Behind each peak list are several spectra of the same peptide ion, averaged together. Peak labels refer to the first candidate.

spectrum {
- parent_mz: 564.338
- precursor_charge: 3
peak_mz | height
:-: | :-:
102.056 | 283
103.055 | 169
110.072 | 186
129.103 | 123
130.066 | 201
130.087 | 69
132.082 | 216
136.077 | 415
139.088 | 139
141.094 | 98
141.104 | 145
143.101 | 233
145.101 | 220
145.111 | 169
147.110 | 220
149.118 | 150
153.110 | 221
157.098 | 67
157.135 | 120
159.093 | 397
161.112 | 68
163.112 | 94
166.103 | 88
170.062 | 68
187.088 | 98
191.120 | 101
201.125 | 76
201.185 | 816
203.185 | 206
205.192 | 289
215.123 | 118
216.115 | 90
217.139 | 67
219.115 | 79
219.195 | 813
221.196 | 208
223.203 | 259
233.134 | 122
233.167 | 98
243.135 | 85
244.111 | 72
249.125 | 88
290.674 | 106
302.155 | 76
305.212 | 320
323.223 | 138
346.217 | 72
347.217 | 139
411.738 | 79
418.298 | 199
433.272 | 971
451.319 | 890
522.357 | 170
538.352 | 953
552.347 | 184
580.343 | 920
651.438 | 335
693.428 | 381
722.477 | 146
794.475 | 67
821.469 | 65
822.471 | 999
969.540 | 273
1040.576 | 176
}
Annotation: E immonium (102.06); int FA-CO (191.12); int LS (201.13); int FA (219.12); int IE (243.14); whole tag (305.21); b1 (433.27); y1 (451.32); y2 (538.35); a2 (552.35); b2 (580.34); y3 (651.44); b3 (693.43); y4 (722.48); a4 (794.48); b4 (822.47); b5 (969.54); b6 (1040.58)
Matches:
* [+304.2054]-QFIEFALSK[+304.2054], 99%
Calculated mass: 1689.9915 Da
Intensity explained: 47%
Protein: Orotate phosphoribosyltransferase (pyrE, P0A7E3)
Location: 7-15
Order not fixed by the main ion series: none

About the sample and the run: Organism: Escherichia coli. Fragmentation = HCD.